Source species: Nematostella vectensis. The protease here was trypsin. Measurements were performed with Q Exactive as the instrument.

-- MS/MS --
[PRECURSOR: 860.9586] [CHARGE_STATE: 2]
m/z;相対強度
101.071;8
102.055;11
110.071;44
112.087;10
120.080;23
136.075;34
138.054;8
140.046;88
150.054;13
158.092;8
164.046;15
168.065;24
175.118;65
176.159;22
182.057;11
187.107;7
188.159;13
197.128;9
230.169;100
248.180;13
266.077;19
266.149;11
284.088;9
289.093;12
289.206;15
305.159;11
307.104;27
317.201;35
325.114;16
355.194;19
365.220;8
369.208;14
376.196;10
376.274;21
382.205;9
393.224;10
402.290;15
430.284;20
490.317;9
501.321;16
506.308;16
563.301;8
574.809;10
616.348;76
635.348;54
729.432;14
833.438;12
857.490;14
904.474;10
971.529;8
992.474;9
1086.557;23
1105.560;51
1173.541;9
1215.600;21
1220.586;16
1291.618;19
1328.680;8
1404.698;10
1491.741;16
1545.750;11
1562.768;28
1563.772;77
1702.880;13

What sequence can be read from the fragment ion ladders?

The precursor at m/z 860.9586 with charge 2+ has a neutral mass of 1719.903 Da.

y-ion series, C-terminus onward, starting at 19.018 (water plus a proton):
y1 175.118: +156.100 = R
y3 393.224: +218.106 = a gap, perhaps A + F
y4 506.308: +113.084 = L/I
y5 635.348: +129.040 = E
y ion 992.474: +357.126 = unidentified residues
y ion 1105.560: +113.086 = L/I
y ion 1220.586: +115.026 = D
y ion 1291.618: +71.032 = A
y ion 1404.698: +113.080 = L/I
Last y ion to MH+: 316.21 = S with the terminal +229.16

Beginning at a proton (1.007), read the b ions from the N-terminus:
b1 317.201: +316.194 = S with the terminal +229.16
b2 430.284: +113.083 = L/I
b3 501.321: +71.037 = A
b4 616.348: +115.027 = D
b5 729.432: +113.084 = L/I
b6 857.490: +128.058 = Q
b7 971.529: +114.039 = N
b8 1086.557: +115.028 = D
b9 1215.600: +129.043 = E
b10 1328.680: +113.080 = L/I
From the final b ion to the whole peptide (MH+ minus water): 374.22 = unidentified residues

Reading, N- to C-terminus: [TMT6plex]-SLADLQNDEL[gap 218.106]R (unresolved stretches are given as masses). Mass does not tell L from I, so L stands for either.

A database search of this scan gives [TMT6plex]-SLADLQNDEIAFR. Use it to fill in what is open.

218.106 = AF (calculated 218.106)
The whole peptide comes to 1719.899 Da, against 1719.903 measured.

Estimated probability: 99%
Peak labels: 101.071 (imm(Q)) | 102.055 (imm(E)) | 112.087 (imm(R-NH3)) | 120.080 (imm(F)) | 158.092 (y1-NH3) | 175.118 (y1) | 230.169 (whole tag) | 289.206 (a1) | 305.159 (y2-NH3) | 317.201 (b1) | 376.196 (y3-NH3) | 393.224 (y3) | 402.290 (a2) | 430.284 (b2) | 501.321 (b3) | 506.308 (y4) | 616.348 (b4) | 635.348 (y5) | 729.432 (b5) | 857.490 (b6) | 971.529 (b7) | 992.474 (y8) | 1086.557 (b8) | 1105.560 (y9) | 1215.600 (b9) | 1220.586 (y10) | 1291.618 (y11) | 1328.680 (b10) | 1404.698 (y12)